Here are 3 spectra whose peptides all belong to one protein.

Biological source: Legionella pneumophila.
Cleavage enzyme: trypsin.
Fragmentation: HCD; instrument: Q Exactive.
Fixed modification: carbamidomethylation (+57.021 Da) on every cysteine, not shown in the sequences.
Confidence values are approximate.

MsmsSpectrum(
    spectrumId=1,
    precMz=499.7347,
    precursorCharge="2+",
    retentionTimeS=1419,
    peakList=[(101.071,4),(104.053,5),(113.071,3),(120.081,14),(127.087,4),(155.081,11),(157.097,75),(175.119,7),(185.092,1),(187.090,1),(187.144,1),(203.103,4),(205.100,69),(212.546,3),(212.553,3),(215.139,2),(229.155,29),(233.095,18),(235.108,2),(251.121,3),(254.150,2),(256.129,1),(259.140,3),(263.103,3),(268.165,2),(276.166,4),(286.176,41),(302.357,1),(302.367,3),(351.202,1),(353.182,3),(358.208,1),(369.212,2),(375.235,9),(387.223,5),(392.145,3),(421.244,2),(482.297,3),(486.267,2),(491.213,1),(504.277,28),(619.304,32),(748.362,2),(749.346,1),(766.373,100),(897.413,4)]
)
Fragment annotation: {"175.12": "y1+ +R", "276.17": "y2+ +T", "375.24": "y3+ +V", "504.28": "y4+ +E", "619.30": "y5+ +D", "766.37": "y6+ +F", "897.41": "y7+ +M", "233.10": "b2+ +TM", "259.14": "y2-NH3+", "358.21": "y3-NH3+", "486.27": "y4-H2O+", "748.36": "y6-H2O+", "749.35": "y6-NH3+", "205.10": "a2+", "235.11": "FD-CO internal", "263.10": "FD internal", "392.15": "FDE internal", "491.21": "FDEV internal", "104.05": "M immonium", "120.08": "F immonium"}
Likeliest peptide: TMFDEVTR
Reliability: 0.99

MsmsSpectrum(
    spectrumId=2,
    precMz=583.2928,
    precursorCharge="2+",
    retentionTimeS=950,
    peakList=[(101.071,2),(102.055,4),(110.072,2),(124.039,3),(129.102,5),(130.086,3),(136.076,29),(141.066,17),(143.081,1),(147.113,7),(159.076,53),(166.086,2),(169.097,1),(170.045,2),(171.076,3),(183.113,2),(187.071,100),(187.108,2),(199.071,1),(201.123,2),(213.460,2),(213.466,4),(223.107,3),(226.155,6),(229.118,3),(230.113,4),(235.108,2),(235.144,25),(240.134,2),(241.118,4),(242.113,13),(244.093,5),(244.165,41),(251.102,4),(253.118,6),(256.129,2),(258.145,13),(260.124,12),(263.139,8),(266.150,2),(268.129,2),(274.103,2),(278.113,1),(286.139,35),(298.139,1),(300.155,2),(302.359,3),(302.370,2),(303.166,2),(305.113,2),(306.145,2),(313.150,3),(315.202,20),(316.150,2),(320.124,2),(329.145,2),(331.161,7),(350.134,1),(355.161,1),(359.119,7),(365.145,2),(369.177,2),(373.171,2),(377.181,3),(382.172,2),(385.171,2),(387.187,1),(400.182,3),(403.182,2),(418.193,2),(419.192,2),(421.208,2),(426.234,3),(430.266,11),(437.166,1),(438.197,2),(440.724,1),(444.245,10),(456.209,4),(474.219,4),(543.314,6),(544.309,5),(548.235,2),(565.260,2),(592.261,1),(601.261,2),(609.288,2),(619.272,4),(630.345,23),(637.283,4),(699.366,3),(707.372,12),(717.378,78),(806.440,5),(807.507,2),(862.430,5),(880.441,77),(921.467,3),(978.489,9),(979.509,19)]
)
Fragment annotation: {"147.11": "y1+ +K", "244.17": "y2+ +P", "315.20": "y3+ +A", "444.25": "y4+ +E", "543.31": "y5+ +V", "630.35": "y6+ +S", "717.38": "y7+ +S", "880.44": "y8+ +Y", "440.72": "y8++", "979.51": "y9+ +V", "187.07": "b2+ +GE", "286.14": "b3+ +V", "129.10": "y1-H2O+", "130.09": "y1-NH3+", "226.16": "y2-H2O+", "426.23": "y4-H2O+", "699.37": "y7-H2O+", "862.43": "y8-H2O+", "268.13": "b3-H2O+", "159.08": "a2+", "258.15": "a3+", "169.10": "AP internal", "187.11": "SV internal", "201.12": "EV-CO internal", "223.11": "YS-CO internal", "229.12": "EV internal", "235.14": "VY-CO internal", "251.10": "YS internal", "263.14": "VY internal", "298.14": "EAP internal", "300.16": "VEA internal", "316.15": "SVE internal", "387.19": "SVEA internal", "403.18": "SSVE internal", "102.06": "E immonium", "136.08": "Y immonium"}
Likeliest peptide: GEVYSSVEAPK
Reliability: 0.99

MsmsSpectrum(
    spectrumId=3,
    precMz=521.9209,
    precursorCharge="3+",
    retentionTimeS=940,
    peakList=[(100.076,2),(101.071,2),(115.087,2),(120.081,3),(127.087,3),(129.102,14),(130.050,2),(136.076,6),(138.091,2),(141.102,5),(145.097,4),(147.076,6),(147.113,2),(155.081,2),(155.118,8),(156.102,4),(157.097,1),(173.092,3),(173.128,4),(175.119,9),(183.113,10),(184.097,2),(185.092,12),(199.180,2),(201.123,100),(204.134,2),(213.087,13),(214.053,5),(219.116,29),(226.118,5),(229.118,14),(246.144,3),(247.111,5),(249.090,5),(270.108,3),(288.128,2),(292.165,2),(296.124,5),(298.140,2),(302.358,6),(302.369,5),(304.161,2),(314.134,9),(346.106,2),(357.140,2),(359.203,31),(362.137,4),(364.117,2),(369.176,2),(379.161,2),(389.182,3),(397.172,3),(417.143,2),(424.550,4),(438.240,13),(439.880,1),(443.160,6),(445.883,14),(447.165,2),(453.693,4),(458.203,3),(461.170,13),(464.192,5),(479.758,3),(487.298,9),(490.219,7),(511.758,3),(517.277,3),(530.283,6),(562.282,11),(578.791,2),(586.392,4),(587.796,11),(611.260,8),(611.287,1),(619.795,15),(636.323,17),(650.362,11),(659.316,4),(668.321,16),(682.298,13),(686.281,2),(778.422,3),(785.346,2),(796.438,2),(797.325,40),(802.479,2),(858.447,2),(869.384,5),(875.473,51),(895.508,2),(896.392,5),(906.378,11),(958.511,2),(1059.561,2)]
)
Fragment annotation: {"175.12": "y1+ +R", "359.20": "y3+ +PS", "487.30": "y4+ +K", "650.36": "y5+ +Y", "778.42": "y6+ +Q", "875.47": "y7+ +P", "438.24": "y7++", "511.76": "y8++ +M[+15.9949]", "562.28": "y9++ +T", "619.80": "y10++ +D", "668.32": "y11++ +P", "445.88": "y11+++", "229.12": "b2+ +DL", "858.45": "y7-NH3+", "958.51": "y8-CH4SO+", "479.76": "y8-CH4SO++", "1059.56": "y9-CH4SO+", "530.28": "y9-CH4SO++", "587.80": "y10-CH4SO++", "611.29": "y10-NH3++", "636.32": "y11-CH4SO++", "659.32": "y11-H2O++", "201.12": "a2+", "157.10": "PS-CO internal", "185.09": "PS internal", "213.09": "PD internal", "226.12": "PQ internal", "249.09": "TM[+15.9949] internal", "292.17": "YK internal", "296.12": "PDT-H2O internal", "314.13": "PDT internal", "346.11": "DTM[+15.9949]-H2O internal", "364.12": "DTM[+15.9949] internal", "389.18": "PQY internal", "461.17": "PDTM[+15.9949] internal", "517.28": "PQYK internal", "686.28": "PDTM[+15.9949]PQ internal", "101.07": "Q immonium", "136.08": "Y immonium"}
Likeliest peptide: DLPDTM[+15.9949]PQYKPSR
Reliability: 0.99

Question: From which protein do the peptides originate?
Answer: NADH-quinone oxidoreductase subunit D (nuoD, Q5ZRU1).

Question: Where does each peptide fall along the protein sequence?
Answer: TMFDEVTR (99-106), DLPDTMPQYKPSR (162-174), GEVYSSVEAPK (348-358).

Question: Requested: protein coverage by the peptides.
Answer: They cover 8% of the protein, 32 of its 417 residues.